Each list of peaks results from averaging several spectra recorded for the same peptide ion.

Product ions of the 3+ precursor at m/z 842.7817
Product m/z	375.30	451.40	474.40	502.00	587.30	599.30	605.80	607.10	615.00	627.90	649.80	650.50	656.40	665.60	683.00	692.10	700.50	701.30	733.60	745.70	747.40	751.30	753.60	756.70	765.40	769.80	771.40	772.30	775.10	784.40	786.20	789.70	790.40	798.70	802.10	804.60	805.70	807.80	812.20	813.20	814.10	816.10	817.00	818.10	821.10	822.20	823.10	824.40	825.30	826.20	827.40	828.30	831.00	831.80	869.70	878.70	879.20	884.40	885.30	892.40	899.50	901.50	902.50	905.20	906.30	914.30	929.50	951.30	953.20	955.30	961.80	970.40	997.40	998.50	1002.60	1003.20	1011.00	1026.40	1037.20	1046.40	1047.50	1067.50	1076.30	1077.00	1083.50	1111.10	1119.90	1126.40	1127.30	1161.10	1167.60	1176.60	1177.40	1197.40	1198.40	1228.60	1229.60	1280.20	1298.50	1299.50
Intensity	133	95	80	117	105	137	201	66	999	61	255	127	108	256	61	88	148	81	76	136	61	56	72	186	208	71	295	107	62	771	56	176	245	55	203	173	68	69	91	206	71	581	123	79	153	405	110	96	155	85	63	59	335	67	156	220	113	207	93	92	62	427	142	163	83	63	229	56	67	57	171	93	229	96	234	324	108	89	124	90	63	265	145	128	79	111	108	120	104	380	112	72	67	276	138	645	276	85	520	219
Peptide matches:
1. MGVEAVLALLEATPETPAC(+57.02)VVSLR - 0.99
Modified residues: carbamidomethylation on C19 | Monoisotopic mass: 2525.3233 Da | Matched intensity: 41% | Bond coverage: 11 of 23 | Taxon: Rattus norvegicus
Ion assignments:
375.30	y3
474.40	y4
901.50	y8
451.40	y8²⁺
1002.60	y9
1228.60	y11
615.00	y11²⁺
665.60	y12²⁺
765.40	y14²⁺
822.20	y15²⁺
878.70	y16²⁺
970.40	y18²⁺
587.30	b6
771.40	b8
884.40	b9
997.40	b10
599.30	b12²⁺
1298.50	b13
649.80	b13²⁺
1176.60	b23²⁺
804.60	b16-H2O²⁺ or y7
1119.90	y21²⁺ or b22²⁺
772.30	b8 M+1
885.30	b9 M+1
902.50	y8 M+1
998.50	b10 M+1
1229.60	y11 M+1
1299.50	b13 M+1

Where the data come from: The sample was sourced from Rattus norvegicus. Tandem mass spectra were obtained by CID. Fragment m/z values are accurate only to about 0.5.